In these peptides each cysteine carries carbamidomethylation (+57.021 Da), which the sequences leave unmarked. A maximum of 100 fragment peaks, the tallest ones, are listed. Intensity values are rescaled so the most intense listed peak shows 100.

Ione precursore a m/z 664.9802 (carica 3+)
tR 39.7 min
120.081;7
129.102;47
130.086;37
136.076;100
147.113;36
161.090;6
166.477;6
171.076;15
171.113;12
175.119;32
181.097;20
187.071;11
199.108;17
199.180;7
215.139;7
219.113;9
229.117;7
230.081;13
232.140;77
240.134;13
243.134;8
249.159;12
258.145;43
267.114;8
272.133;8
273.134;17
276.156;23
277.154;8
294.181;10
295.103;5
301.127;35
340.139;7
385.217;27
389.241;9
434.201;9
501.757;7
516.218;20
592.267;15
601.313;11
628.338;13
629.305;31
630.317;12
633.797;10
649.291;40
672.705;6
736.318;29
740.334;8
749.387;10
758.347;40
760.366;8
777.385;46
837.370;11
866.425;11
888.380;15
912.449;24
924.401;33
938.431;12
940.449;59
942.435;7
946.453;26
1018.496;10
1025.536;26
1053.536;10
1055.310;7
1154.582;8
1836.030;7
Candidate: HYTNIEPTLSTSGGTSDGR
Estimated confidence: 99%
Not ruled out: none
Molecular formula: C82H129N25O33; Calculated monoisotopic mass: 1991.9185 Da; Matched intensity: 41%; Bond coverage: 12 of 18; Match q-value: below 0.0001; Protein's organism: Proteus mirabilis; Stretches of unproven order: H1-Y2, T3-N4, P7-L9, G14-T15, S16-D17
Matched peaks:
175.119: y1 +R
232.140: y2 +G
434.201: y4 +SD
592.267: y6 +GT
649.291: y7 +G
736.318: y8 +S
837.370: y9 +T
924.401: y10 +S
301.127: b2 +HY
516.218: b4 +TN
629.305: b5 +I
758.347: b6 +E
740.334: b6-18
938.431: b8-18
273.134: a2
601.313: a5
136.076: Imm-Y
Probably mixed in: RDQTYLYIEK [z=2] - y1 147.113, b2 272.133, y2 276.156, y3 389.241, b6 777.385, b7 940.449, b8 1053.536

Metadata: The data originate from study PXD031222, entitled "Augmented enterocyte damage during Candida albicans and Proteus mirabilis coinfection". The study's record names Candida albicans and Proteus mirabilis HI4320. Protein cleavage by trypsin. Recorded on Q Exactive HF.